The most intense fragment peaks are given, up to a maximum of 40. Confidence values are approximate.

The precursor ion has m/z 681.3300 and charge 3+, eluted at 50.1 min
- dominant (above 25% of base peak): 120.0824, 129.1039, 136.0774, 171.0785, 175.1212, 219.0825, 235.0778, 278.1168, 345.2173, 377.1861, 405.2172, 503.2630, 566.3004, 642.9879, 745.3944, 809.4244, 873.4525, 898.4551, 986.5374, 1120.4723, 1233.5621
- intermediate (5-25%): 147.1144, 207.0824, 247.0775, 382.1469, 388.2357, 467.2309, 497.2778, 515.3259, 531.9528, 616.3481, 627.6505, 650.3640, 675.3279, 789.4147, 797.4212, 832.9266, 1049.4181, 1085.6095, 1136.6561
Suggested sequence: DMSDSRVEEALKDVYER 99%
Mods: none; Calculated monoisotopic mass: 2040.9422 Da; Intensity explained: 39%
What each peak is:
mz,ion
175.12,y1
467.23,y3
566.30,y4
809.42,y6
405.22,y6²⁺
497.28,y8²⁺
797.42,y13²⁺
898.46,y15²⁺
642.99,y16³⁺
247.08,b2
1120.47,b10
1233.56,b11
745.39,y12-NH3²⁺
219.08,a2
675.33,parent-H2O³⁺
136.08,Y immonium

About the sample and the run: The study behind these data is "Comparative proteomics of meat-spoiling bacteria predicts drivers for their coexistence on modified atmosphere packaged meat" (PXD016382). The sample: material: bacterial cells; medium: meat simulation medium; time: exponential growth phase. Peptides were generated by digestion with trypsin. Fragmentation: HCD; instrument: Q Exactive HF-X.